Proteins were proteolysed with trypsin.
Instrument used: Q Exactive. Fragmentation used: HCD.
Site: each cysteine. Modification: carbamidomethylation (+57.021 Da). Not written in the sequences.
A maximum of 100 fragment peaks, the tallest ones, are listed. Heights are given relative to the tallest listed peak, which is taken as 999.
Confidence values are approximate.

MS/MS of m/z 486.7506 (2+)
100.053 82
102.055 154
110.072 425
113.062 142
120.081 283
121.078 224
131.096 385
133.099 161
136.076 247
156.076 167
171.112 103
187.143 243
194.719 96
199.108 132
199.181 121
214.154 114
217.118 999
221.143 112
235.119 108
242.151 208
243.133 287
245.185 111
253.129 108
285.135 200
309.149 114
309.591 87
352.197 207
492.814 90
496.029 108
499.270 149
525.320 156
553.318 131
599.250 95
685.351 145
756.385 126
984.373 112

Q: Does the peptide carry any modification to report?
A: No modification to report.

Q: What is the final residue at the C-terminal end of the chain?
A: T, threonine.

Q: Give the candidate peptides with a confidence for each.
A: TIHFWAPT
Confidence in the match: fairly confident, 95%

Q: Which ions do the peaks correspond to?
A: 102.055 y1-H2O, 110.072 imm(H), 120.081 imm(F), 187.143 a2, 199.108 y2-H2O, 217.118 y2, 285.135 int HF, 352.197 b3, 499.270 b4, 685.351 b5, 756.385 b6